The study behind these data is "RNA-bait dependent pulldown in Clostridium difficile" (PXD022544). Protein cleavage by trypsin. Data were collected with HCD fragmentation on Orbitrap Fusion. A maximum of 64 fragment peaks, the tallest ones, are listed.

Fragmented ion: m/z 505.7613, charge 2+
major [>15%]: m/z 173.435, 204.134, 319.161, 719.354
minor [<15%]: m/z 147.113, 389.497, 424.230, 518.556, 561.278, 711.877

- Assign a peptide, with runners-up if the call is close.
  * YKGTEIN(deam)GK - 98%

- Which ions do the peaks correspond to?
  147.113 is y1 | 204.134 is y2 | 319.161 is y3 | 561.278 is y5 | 719.354 is y7 | 424.230 is y8^2